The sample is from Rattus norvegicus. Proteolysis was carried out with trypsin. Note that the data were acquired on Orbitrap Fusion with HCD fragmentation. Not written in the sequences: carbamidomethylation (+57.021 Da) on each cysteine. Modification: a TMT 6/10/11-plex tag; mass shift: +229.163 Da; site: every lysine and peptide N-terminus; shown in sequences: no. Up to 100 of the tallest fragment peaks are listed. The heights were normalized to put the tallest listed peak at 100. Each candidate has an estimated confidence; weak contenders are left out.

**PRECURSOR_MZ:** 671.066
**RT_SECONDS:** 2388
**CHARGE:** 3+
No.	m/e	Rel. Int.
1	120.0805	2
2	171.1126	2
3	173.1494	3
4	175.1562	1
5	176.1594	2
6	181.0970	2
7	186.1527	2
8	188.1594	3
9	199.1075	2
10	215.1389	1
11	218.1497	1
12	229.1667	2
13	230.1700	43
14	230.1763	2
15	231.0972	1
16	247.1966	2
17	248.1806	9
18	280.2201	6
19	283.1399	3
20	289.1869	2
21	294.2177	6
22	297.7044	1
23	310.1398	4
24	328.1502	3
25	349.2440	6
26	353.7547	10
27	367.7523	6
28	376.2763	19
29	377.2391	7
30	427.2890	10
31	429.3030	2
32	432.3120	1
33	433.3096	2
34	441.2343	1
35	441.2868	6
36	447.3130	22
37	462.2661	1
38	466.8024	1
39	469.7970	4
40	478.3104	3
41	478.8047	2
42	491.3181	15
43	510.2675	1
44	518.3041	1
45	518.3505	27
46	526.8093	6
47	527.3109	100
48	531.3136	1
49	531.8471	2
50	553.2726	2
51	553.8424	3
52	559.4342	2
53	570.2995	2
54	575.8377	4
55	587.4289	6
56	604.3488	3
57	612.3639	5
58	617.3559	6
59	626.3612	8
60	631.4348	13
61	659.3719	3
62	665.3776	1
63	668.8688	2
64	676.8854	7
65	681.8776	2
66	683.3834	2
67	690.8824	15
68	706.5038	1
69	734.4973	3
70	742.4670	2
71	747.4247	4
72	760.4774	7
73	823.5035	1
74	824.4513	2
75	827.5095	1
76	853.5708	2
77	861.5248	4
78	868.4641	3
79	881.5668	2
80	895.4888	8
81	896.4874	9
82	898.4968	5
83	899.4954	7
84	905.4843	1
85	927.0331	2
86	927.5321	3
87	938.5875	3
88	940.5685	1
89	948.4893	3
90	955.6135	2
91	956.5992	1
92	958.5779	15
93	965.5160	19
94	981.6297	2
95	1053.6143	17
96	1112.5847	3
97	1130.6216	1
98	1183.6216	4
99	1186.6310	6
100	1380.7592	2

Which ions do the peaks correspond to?
120.0805 is immonium F, 171.1126 is int(PT-28), 181.0970 is int(PT-18), 199.1075 is int(PT), 230.1700 is cleaved tag, 231.0972 is int(TE), 294.2177 is b1^2, 310.1398 is int(PTE-18), 328.1502 is int(PTE), 367.7523 is b2^2, 376.2763 is y1, 429.3030 is y2-18, 441.2343 is int(PTEL), 441.2868 is b3^2, 447.3130 is y2, 469.7970 is b4^2, 518.3041 is b5-18^2, 518.3505 is y3, 527.3109 is b5^2, 559.4342 is a1, 575.8377 is b6^2, 587.4289 is b1, 617.3559 is b7-18^2, 626.3612 is b7^2, 631.4348 is y4, 681.8776 is b8-18^2, 690.8824 is b8^2, 706.5038 is a2, 734.4973 is b2, 742.4670 is y5-18, 747.4247 is b9^2, 760.4774 is y5, 853.5708 is a3, 861.5248 is y6, 881.5668 is b3, 938.5875 is b4, 940.5685 is y7-18, 958.5779 is y7, 1053.6143 is b5, 1130.6216 is y9, 1380.7592 is b8

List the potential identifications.
KFFGDPTELAAK (firm, 99%)